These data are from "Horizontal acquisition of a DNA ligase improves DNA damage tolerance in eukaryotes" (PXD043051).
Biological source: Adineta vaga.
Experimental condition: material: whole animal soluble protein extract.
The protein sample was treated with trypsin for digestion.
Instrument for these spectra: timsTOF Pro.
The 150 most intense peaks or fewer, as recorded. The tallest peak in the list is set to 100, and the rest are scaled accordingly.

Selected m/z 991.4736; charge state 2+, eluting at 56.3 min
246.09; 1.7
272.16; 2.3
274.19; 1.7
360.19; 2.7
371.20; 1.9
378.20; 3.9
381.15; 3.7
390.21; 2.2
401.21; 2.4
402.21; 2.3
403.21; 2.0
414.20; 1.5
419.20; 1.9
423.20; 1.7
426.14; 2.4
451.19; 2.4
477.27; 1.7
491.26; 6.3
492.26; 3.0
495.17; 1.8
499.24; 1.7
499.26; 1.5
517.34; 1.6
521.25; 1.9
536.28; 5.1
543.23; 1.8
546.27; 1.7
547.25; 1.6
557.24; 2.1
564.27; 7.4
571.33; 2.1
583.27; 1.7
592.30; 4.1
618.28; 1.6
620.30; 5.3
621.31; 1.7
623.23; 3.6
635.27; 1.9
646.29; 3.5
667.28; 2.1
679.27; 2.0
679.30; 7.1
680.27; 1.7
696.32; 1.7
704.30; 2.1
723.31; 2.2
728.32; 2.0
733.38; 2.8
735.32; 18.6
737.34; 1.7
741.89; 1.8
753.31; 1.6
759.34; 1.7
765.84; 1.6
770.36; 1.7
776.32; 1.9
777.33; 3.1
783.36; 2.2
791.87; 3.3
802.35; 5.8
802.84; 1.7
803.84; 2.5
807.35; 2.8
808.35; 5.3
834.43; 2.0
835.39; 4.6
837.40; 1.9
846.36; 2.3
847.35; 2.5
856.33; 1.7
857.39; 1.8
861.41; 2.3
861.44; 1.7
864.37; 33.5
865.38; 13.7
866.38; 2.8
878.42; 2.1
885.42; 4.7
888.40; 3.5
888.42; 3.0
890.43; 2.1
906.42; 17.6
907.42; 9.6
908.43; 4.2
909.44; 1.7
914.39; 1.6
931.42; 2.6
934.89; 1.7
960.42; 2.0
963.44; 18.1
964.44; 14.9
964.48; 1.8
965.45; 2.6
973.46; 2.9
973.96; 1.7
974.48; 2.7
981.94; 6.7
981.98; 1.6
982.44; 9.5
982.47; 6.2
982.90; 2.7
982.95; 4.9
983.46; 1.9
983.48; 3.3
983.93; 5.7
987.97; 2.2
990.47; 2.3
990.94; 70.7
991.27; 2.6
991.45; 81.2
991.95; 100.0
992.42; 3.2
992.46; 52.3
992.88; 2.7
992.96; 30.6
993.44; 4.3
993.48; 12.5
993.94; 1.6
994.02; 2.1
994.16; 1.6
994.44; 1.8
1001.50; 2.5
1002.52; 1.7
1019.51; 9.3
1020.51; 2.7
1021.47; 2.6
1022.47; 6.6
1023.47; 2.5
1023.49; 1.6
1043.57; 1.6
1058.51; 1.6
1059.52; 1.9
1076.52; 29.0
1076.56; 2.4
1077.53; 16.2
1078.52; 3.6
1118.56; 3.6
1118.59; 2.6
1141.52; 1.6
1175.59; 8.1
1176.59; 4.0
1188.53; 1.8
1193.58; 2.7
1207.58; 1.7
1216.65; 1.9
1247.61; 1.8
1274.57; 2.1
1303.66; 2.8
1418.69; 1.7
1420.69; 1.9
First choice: ALSEYDQVLVEDETTNR (prob. 99%)
Modifications: none
Chemical formula: C83H132N22O34
Calculated mass: 1980.9276 Da
Error: +2.5 ppm
Bonds covered: 12 of 16
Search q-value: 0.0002
Precursor neutral mass: 1980.933 Da
Order taken from the database: A1-S3, T15-R17
Ions assigned:
864.37  y7+
1076.52  y9+
735.32  y6+
963.44  y8+
906.42  b8+
1077.53  y9+ 13C
964.44  y8+ 13C
865.38  y7+ 13C
907.42  b8+ 13C
1019.51  b9+
1175.59  y10+
564.27  b5+
679.30  b6+
491.26  y4+
982.47  precursor-H2O++
620.30  y5+
536.28  a5+
908.43  b8+ 13C2
1176.59  y10+ 13C
1118.56  b10+
1078.52  y9+ 13C2
888.40  b8-H2O+
492.26  y4+ 13C
866.38  y7+ 13C2
1303.66  y11+
807.35  b7+
1020.51  b9+ 13C
965.45  y8+ 13C2
847.35  y7-NH3+
1001.50  b9-H2O+
401.21  b4+
272.16  b3+
846.36  y7-H2O+
390.21  y3+
878.42  a8+
1059.52  y9-H2O+ 13C
495.17  int SEYD
1247.61  b11+
909.44  b8+ 13C3
621.31  y5+ 13C
1418.69  y12+
546.27  b5-H2O+
1058.51  y9-H2O+